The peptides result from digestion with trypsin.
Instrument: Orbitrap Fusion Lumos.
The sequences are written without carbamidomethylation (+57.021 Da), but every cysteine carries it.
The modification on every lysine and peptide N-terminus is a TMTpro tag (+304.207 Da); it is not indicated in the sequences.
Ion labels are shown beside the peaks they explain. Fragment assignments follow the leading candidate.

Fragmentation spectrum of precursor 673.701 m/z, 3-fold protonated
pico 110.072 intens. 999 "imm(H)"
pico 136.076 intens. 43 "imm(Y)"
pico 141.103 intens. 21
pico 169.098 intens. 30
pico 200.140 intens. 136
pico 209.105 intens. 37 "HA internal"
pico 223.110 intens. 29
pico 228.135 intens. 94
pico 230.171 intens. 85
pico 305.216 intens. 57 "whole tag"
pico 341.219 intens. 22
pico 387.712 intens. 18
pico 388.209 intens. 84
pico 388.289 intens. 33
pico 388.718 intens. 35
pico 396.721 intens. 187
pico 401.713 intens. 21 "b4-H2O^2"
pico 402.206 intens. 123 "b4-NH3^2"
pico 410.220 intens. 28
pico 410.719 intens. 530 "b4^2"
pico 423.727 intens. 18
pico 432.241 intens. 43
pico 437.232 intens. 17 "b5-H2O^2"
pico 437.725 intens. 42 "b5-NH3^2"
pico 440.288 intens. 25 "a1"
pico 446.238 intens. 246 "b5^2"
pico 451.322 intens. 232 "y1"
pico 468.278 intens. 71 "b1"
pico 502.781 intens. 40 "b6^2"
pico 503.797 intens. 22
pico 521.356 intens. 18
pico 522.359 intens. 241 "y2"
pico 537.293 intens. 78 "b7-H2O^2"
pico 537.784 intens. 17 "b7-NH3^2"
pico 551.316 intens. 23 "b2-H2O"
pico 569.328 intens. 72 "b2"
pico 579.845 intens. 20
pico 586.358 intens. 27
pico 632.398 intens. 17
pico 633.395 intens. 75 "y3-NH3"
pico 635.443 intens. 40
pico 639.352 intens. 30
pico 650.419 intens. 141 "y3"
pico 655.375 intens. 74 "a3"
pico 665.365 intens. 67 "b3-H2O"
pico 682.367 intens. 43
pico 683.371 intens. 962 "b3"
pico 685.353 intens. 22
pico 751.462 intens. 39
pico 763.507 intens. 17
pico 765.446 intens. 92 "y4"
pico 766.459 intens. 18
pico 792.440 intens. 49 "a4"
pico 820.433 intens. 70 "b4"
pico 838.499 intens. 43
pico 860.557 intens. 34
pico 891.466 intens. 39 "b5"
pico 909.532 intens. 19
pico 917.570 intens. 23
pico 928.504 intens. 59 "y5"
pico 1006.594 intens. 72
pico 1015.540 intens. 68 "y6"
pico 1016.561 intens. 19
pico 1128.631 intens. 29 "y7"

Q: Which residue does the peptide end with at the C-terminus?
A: It is lysine (K).

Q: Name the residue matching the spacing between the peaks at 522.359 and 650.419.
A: Difference 128.060, in line with glutamine (Q) (residue mass 128.059).

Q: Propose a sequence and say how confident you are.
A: YTNHALSYDQAK [0.99]

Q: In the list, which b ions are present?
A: b1, b2, b3, b4, b5 and b6.

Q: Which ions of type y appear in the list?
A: y1, y2, y3, y4, y5, y6 and y7.

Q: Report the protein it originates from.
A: Nuclease EXOG, mitochondrial (Exog, Q8C163), residues 77 to 88.

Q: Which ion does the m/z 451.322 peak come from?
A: mz=451.322; ion=y1; description=the last residue (K), charge 1+